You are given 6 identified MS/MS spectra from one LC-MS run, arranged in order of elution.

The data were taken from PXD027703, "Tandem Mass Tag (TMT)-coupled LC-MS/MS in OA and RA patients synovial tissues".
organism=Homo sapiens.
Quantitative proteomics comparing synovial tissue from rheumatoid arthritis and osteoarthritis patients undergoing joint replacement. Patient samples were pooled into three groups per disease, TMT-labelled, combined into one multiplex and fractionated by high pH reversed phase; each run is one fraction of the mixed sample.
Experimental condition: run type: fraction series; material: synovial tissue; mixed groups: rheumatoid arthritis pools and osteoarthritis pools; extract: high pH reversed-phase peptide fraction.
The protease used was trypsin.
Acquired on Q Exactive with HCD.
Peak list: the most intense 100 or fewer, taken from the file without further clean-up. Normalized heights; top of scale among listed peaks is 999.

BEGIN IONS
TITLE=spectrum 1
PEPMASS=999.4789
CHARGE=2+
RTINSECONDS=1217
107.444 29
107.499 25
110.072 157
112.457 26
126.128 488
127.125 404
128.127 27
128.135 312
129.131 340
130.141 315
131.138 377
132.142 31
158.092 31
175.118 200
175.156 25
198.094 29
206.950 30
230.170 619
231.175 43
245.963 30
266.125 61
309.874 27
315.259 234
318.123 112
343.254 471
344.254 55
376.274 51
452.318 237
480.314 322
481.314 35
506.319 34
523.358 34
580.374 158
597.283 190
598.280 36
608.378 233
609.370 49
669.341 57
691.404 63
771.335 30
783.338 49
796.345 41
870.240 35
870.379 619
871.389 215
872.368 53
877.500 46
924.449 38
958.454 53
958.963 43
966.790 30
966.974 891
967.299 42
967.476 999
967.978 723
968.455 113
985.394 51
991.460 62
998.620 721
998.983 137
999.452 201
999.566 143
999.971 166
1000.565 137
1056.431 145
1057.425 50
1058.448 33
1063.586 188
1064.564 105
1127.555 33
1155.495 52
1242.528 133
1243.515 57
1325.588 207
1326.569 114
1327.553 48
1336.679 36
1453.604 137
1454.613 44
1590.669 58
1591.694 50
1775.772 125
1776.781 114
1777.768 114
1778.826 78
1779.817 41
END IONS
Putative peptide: [+229.1629]-LHQM[+15.9949]SVADSGEYVC[+57.0215]R as its M+1 isotope (0.99)
PTMs: a TMT 6/10/11-plex tag on the N-terminus, oxidation on M4 and carbamidomethylation on C14 | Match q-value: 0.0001 | Organism: Homo sapiens | Residues the ladder does not order: G10-E11, Y12-C14
Annotated peaks: 110.072 -> imm. H, 126.128 -> tag reporter, 127.125 -> tag reporter, 128.127 -> tag reporter, 128.135 -> tag reporter, 129.131 -> tag reporter, 130.141 -> tag reporter, 131.138 -> tag reporter, 132.142 -> tag reporter 13C, 158.092 -> y1-17, 175.118 -> y1, 230.170 -> cleaved tag, 231.175 -> cleaved tag 13C, 266.125 -> internal HQ, 315.259 -> a1, 318.123 -> y2-17, 343.254 -> b1, 344.254 -> b1 13C, 452.318 -> a2, 480.314 -> b2, 481.314 -> b2 13C, 580.374 -> a3, 597.283 -> y4, 608.378 -> b3, 691.404 -> b4-64, 783.338 -> y6, 870.379 -> y7, 871.389 -> y7 13C, 877.500 -> b6-64, 966.974 -> precursor-64^2+, 967.476 -> precursor-64^2+ 13C, 967.978 -> precursor-64^2+ 13C2, 985.394 -> y8, 1056.431 -> y9, 1057.425 -> y9 13C, 1127.555 -> b8, 1155.495 -> y10, 1242.528 -> y11

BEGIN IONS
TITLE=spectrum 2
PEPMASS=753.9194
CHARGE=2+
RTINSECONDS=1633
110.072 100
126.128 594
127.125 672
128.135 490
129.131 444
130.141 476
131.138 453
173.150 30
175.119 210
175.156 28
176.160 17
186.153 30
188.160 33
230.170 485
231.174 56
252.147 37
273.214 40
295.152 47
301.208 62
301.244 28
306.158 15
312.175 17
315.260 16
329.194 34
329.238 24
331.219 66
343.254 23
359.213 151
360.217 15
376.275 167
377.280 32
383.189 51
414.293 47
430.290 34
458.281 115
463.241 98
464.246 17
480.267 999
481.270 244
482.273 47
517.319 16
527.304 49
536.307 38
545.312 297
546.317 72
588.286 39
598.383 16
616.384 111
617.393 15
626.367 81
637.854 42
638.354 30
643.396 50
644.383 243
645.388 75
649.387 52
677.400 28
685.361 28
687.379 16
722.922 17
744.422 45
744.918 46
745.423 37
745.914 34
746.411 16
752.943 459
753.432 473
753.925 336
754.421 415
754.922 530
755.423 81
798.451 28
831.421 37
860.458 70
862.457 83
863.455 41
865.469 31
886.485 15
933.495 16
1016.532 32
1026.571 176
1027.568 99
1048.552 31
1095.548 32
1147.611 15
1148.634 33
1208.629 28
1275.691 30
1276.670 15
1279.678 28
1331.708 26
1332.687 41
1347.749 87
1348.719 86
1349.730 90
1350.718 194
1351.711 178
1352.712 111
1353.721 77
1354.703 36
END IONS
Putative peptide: [+229.1629]-EVSVPGLDPAHR as its M+1 isotope (0.99)
PTMs: a TMT 6/10/11-plex tag on the N-terminus | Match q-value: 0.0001 | Organism: Homo sapiens | Residues the ladder does not order: P5-G6, L7-D8, P9-A10
Annotated peaks: 110.072 -> imm. H, 126.128 -> tag reporter, 127.125 -> tag reporter, 128.135 -> tag reporter, 129.131 -> tag reporter, 130.141 -> tag reporter, 131.138 -> tag reporter, 175.119 -> y1, 230.170 -> cleaved tag, 231.174 -> cleaved tag 13C, 295.152 -> y2-17, 306.158 -> internal PAH, 312.175 -> y2, 331.219 -> a1, 359.213 -> b1, 360.217 -> b1 13C, 383.189 -> internal PGLD, 430.290 -> a2, 458.281 -> b2, 463.241 -> y4-17, 464.246 -> y4-17 13C, 480.267 -> y4, 481.270 -> y4 13C, 482.273 -> y4 13C2, 517.319 -> a3, 527.304 -> b3-18, 545.312 -> b3, 546.317 -> b3 13C, 616.384 -> a4, 617.393 -> a4 13C, 626.367 -> b4-18, 644.383 -> b4, 645.388 -> b4 13C, 744.422 -> precursor-18^2+, 744.918 -> precursor-17^2+, 745.423 -> precursor-17^2+ 13C, 798.451 -> b6, 862.457 -> y8, 863.455 -> y8 13C, 1026.571 -> b8, 1027.568 -> b8 13C, 1048.552 -> y10, 1147.611 -> y11, 1331.708 -> b11

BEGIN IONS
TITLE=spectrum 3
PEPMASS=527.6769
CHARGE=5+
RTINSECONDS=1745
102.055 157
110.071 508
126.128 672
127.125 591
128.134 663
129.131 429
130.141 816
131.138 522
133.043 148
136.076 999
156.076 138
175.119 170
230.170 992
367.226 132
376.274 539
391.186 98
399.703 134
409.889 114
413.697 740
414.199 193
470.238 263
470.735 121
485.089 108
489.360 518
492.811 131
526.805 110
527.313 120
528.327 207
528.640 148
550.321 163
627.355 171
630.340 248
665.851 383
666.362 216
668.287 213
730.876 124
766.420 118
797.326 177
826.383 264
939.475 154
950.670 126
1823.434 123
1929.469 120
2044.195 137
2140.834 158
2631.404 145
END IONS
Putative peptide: [+229.1629]-HESENLYSIAC[+57.0215]DK[+229.1629]PQQVR as its M+2 isotope (0.99)
PTMs: a TMT 6/10/11-plex tag on the N-terminus, carbamidomethylation on C11 and a TMT 6/10/11-plex tag on K13 | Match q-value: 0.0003 | Organism: Homo sapiens | Residues the ladder does not order: E2-N5, Y7-I9, P14-V17
Annotated peaks: 102.055 -> imm. E, 110.071 -> imm. H, 126.128 -> tag reporter, 127.125 -> tag reporter, 128.134 -> tag reporter, 129.131 -> tag reporter, 130.141 -> tag reporter, 131.138 -> tag reporter, 133.043 -> imm. C(cam), 136.076 -> imm. Y, 175.119 -> y1, 230.170 -> cleaved tag, 367.226 -> b1, 413.697 -> b5^2+, 414.199 -> b5^2+ 13C, 470.238 -> b6^2+, 492.811 -> y6^2+, 550.321 -> y7^2+, 627.355 -> y5, 630.340 -> y8^2+, 665.851 -> y9^2+, 826.383 -> b5, 939.475 -> b6

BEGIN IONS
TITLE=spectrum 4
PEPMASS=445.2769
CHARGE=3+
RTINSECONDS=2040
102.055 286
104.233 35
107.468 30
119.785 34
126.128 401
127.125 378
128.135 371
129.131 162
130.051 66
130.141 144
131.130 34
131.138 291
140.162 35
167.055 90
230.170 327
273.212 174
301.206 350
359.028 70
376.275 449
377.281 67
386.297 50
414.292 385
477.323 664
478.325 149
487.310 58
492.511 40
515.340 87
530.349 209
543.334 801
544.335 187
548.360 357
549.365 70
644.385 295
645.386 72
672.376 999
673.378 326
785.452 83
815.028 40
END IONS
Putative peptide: [+229.1629]-ALEELATK[+229.1629] as its M+1 isotope (0.99)
PTMs: a TMT 6/10/11-plex tag on the N-terminus and a TMT 6/10/11-plex tag on K8 | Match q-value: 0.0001 | Organism: Homo sapiens | Residues the ladder does not order: none
Annotated peaks: 102.055 -> imm. E, 126.128 -> tag reporter, 127.125 -> tag reporter, 128.135 -> tag reporter, 129.131 -> tag reporter, 130.141 -> tag reporter, 131.138 -> tag reporter, 230.170 -> cleaved tag, 273.212 -> a1, 301.206 -> b1, 376.275 -> y1, 377.281 -> y1 13C, 386.297 -> a2, 414.292 -> b2, 477.323 -> y2, 478.325 -> y2 13C, 515.340 -> a3, 530.349 -> y3-18, 543.334 -> b3, 544.335 -> b3 13C, 548.360 -> y3, 549.365 -> y3 13C, 644.385 -> a4, 645.386 -> a4 13C, 672.376 -> b4, 673.378 -> b4 13C, 785.452 -> b5

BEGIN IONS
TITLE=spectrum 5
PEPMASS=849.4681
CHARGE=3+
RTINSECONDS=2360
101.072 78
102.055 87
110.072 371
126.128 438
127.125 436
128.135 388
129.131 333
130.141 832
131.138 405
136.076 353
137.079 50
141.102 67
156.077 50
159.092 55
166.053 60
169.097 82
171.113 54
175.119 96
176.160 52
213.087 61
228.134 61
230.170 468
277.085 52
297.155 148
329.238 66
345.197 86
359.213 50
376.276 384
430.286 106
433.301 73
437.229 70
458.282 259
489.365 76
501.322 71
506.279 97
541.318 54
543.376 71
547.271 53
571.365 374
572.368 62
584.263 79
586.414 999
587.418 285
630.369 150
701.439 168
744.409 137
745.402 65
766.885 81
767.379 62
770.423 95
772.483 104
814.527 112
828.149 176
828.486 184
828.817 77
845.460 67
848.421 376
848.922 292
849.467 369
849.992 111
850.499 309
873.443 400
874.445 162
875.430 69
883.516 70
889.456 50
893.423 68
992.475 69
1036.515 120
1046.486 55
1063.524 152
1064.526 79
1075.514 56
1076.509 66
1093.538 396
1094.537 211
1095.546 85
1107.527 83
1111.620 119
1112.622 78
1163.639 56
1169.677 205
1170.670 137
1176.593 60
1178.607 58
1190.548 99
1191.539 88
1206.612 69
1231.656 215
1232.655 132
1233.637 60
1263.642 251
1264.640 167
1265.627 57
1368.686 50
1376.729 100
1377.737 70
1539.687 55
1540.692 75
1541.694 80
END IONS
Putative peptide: [+229.1629]-VTAENEYGIGLPAQTADPIK[+229.1629] as its M+1 isotope (0.99)
PTMs: a TMT 6/10/11-plex tag on the N-terminus and a TMT 6/10/11-plex tag on K20 | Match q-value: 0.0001 | Organism: Homo sapiens | Residues the ladder does not order: P12-T15
Annotated peaks: 101.072 -> imm. Q, 102.055 -> imm. E, 126.128 -> tag reporter, 127.125 -> tag reporter, 128.135 -> tag reporter, 129.131 -> tag reporter, 130.141 -> tag reporter, 131.138 -> tag reporter, 136.076 -> imm. Y, 137.079 -> imm. Y 13C, 141.102 -> internal PA-28, 169.097 -> internal PA, 171.113 -> internal GI, 213.087 -> internal DP, 228.134 -> internal GIG, 230.170 -> cleaved tag, 297.155 -> internal PAQ, 329.238 -> b1, 376.276 -> y1, 430.286 -> b2, 489.365 -> y2, 501.322 -> b3, 586.414 -> y3, 587.418 -> y3 13C, 630.369 -> b4, 701.439 -> y4, 744.409 -> b5, 772.483 -> y5, 845.460 -> a6, 873.443 -> b6, 874.445 -> b6 13C, 1036.515 -> b7, 1076.509 -> b8-17, 1093.538 -> b8, 1094.537 -> b8 13C, 1095.546 -> b8 13C2, 1169.677 -> y9, 1170.670 -> y9 13C, 1206.612 -> b9, 1263.642 -> b10, 1264.640 -> b10 13C, 1376.729 -> b11, 1377.737 -> b11 13C

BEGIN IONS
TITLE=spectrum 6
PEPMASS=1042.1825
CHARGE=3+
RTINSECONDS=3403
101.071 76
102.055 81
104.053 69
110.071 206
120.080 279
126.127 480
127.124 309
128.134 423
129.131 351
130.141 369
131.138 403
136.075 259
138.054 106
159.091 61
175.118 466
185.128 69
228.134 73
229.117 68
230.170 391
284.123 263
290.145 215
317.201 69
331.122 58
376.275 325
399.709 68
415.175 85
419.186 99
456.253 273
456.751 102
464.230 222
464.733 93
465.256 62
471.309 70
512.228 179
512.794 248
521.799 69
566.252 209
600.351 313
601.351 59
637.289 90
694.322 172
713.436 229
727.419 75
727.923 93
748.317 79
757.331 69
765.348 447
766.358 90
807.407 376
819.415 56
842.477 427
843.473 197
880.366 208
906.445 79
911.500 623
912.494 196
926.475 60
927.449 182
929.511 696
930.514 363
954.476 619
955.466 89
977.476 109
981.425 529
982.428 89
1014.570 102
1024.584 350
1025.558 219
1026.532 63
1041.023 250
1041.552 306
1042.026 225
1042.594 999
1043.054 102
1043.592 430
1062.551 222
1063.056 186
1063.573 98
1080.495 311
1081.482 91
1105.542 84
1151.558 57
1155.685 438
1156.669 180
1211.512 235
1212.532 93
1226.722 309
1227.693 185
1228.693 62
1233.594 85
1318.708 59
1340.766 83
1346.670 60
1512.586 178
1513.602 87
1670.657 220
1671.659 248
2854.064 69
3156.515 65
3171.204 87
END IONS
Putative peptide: [+229.1629]-LQELESLIANLGTGDEMVTDQAFEDR as its M+1 isotope (0.99)
PTMs: a TMT 6/10/11-plex tag on the N-terminus | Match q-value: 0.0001 | Organism: Homo sapiens | Residues the ladder does not order: L1-Q2, L11-E16
Annotated peaks: 101.071 -> imm. Q, 102.055 -> imm. E, 104.053 -> imm. M, 120.080 -> imm. F, 126.127 -> tag reporter, 127.124 -> tag reporter, 128.134 -> tag reporter, 129.131 -> tag reporter, 130.141 -> tag reporter, 131.138 -> tag reporter, 175.118 -> y1, 185.128 -> internal IA, 228.134 -> internal NL, 230.170 -> cleaved tag, 290.145 -> y2, 331.122 -> internal GTGD, 419.186 -> y3, 471.309 -> b2, 566.252 -> y4, 600.351 -> b3, 601.351 -> b3 13C, 637.289 -> y5, 713.436 -> b4, 748.317 -> y6-17, 765.348 -> y6, 766.358 -> y6 13C, 842.477 -> b5, 843.473 -> b5 13C, 880.366 -> y7, 911.500 -> b6-18, 929.511 -> b6, 930.514 -> b6 13C, 981.425 -> y8, 982.428 -> y8 13C, 1024.584 -> b7-18, 1025.558 -> b7-17, 1080.495 -> y9, 1155.685 -> b8, 1211.512 -> y10, 1226.722 -> b9, 1340.766 -> b10